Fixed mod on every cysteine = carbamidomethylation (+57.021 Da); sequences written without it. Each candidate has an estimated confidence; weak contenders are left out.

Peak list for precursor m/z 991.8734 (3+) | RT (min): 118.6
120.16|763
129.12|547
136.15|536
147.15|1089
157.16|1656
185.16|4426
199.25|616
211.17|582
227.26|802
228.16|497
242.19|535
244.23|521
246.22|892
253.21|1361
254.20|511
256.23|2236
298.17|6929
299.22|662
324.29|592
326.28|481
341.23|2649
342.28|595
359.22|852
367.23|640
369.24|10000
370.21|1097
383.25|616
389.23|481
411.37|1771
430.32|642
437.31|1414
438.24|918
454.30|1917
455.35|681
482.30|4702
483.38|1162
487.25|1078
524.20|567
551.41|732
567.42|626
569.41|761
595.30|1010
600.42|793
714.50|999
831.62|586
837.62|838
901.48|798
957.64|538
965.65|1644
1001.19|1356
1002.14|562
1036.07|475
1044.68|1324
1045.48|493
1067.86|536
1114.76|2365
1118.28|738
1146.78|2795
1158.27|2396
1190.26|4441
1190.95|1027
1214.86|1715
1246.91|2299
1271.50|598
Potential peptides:
1. LALAILSGM[Oxidation]SAQQFVNAVEREELGALVK	near certain, 99%
Modifications: oxidation on M9
Chemical formula: C131H221N35O41S
Monoisotopic mass: 2972.6005 Da
Error: -0.7 ppm
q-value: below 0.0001
Measured neutral mass: 2972.598 Da
Order not shown by the fragments: L1-A2, M9-S10, F14-V15, N16-E22
Fragment annotation: imm. F (120.16) | y1-H2O (129.12) | y1 (147.15) | a2 (157.16) | b2 (185.16) | y5²⁺ (244.23) | y2 (246.22) | b3 (298.17) | y3-H2O or a4 (341.23) | y3 (359.22) | b4 (369.24) | b4 isotope (370.21) | y4 (430.32) | a5 (454.30) | b5 (482.30) | b5 isotope (483.38) | y5 (487.25) | a6 (567.42) | b6 or y16-H2O³⁺ (595.30) | y6 (600.42) | y13²⁺ (714.50) | y15²⁺ (837.62) | y16²⁺ (901.48) | y17²⁺ (965.65) | y18²⁺ (1001.19) | y19²⁺ or b11 (1044.68) | y20²⁺ (1118.28) | y21²⁺ (1146.78) | y22²⁺ (1190.26) | y23²⁺ (1246.91)

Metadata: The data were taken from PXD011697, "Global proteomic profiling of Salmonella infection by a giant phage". Sample details: organism: Salmonella enterica serovar Typhimurium; material: cells; medium: M9CA medium with glucose. Digestion: trypsin. Instrument used: Orbitrap Fusion Lumos. Low-resolution MS/MS; allow 0.5 m/z on fragment masses.